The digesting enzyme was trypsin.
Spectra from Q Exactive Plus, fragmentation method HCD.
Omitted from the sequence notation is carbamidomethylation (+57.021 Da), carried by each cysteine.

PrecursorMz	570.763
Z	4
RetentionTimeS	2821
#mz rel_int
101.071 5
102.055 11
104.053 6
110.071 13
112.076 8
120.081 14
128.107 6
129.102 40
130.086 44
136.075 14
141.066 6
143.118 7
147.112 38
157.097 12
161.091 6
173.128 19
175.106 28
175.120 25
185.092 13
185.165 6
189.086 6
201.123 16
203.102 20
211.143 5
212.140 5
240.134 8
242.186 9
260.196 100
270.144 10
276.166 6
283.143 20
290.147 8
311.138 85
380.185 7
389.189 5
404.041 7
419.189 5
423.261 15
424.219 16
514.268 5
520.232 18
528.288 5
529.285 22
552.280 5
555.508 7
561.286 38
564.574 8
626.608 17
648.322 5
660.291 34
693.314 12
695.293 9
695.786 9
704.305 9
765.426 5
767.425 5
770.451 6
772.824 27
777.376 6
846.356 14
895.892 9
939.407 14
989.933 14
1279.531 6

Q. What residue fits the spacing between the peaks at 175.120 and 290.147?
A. Gap of 115.027 observed, consistent with residue mass 115.027 for aspartate (D).

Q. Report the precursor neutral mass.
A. With 1.00728 as the proton mass, (m/z − 1.00728) × 4 = 2279.023 Da.

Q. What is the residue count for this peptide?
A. Residue count: 19.

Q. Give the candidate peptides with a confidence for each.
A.
1) TTVTSVFHQEDEEEKTEDR | 99%

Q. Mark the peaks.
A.
mz,ion
660.29,y16+++
175.11,a2
772.82,y12++
175.12,y1
203.10,b2
520.23,y4
626.61,y15+++
120.08,imm. F
939.41,y15++
846.36,y13++
989.93,y16++
185.09,b2-H2O
110.07,imm. H
693.31,y17+++
102.06,imm. E
695.79,y11-NH3++
695.29,y11-H2O++
895.89,y14++
704.31,y11++
290.15,y2
564.57,y13+++
380.19,y6-H2O++
777.38,y6
1279.53,y10
389.19,y6++
101.07,imm. Q
419.19,y3
648.32,y5